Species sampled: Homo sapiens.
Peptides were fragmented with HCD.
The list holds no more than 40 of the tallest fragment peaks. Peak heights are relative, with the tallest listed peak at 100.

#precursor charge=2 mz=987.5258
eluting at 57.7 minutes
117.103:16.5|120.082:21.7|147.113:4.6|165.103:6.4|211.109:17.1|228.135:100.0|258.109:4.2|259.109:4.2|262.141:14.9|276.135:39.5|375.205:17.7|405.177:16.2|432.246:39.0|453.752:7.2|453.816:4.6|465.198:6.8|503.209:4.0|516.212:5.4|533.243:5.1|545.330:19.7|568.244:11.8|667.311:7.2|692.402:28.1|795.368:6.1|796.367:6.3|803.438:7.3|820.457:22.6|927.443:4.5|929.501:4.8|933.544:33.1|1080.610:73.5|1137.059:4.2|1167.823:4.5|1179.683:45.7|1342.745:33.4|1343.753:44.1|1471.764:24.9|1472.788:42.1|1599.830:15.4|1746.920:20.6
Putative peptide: VQFQEYVFLQFLGLDK (99%)
Molecular formula: C96H140N20O25; Precursor mass error: +3.6 ppm; Observed mass: 1973.037 Da; Stretches of unproven order: V1-Q2, Q4-E5
Peak labels:
117.103:16.5 "?"|120.082:21.7 "imm. F"|147.113:4.6 "y1"|165.103:6.4 "?"|211.109:17.1 "b2-NH3"|228.135:100.0 "b2"|258.109:4.2 "int. QE"|259.109:4.2 "?"|262.141:14.9 "y2"|276.135:39.5 "int. QF"|375.205:17.7 "b3"|405.177:16.2 "int. FQE"|432.246:39.0 "y4"|453.752:7.2 "?"|453.816:4.6 "?"|465.198:6.8 "?"|503.209:4.0 "?"|516.212:5.4 "?"|533.243:5.1 "?"|545.330:19.7 "y5"|568.244:11.8 "int. FQEY"|667.311:7.2 "?"|692.402:28.1 "y6"|795.368:6.1 "b6"|796.367:6.3 "?"|803.438:7.3 "y7-NH3"|820.457:22.6 "y7"|927.443:4.5 "?"|929.501:4.8 "?"|933.544:33.1 "y8"|1080.610:73.5 "y9"|1137.059:4.2 "?"|1167.823:4.5 "?"|1179.683:45.7 "y10"|1342.745:33.4 "y11"|1343.753:44.1 "y11+i"|1471.764:24.9 "?"|1472.788:42.1 "?"|1599.830:15.4 "b13"|1746.920:20.6 "y14"